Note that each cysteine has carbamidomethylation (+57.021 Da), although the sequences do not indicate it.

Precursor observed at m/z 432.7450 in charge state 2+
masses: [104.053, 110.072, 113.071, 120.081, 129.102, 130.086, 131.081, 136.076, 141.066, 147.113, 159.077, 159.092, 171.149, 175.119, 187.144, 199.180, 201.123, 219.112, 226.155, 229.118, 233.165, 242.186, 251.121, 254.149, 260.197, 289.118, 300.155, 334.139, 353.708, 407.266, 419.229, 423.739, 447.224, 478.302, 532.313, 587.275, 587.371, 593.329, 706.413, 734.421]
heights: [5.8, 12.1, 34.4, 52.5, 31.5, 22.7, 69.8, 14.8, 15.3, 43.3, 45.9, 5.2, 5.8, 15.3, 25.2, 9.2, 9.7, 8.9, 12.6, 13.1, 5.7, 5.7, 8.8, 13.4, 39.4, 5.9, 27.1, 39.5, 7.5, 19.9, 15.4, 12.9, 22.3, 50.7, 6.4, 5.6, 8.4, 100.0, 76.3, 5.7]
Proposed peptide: GTLDAFLK
How sure: almost certain
Mods: none | Calculated monoisotopic mass: 863.4753 Da | Precursor error: +0.2 ppm | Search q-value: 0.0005 | Species: Mus musculus
Peak assignments: 120.081: imm F; 129.102: y1-18; 130.086: y1-17; 131.081: a2; 141.066: b2-18; 147.113: y1; 159.077: b2; 201.123: int. LD-28; 219.112: int. AF; 229.118: int. LD; 242.186: y2-18; 254.149: b3-18; 260.197: y2; 300.155: int. LDA; 334.139: int. DAF; 353.708: y6(2+); 407.266: y3; 423.739: precursor-18(2+); 447.224: int. LDAF; 478.302: y4; 593.329: y5; 706.413: y6

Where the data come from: The origin of the sample is Mus musculus. Label-free quantitative proteomics of integral membrane fractions from brain and other organs of adult wild-type mice, used to compare the abundance of calcium transport systems (PMCA, NCX, SERCA) across tissues. There is one run per tissue. Experimental condition: genotype: wild type; material: kidney; extract: integral membrane fraction (carbonate-extracted); time: adult. Digestion: trypsin.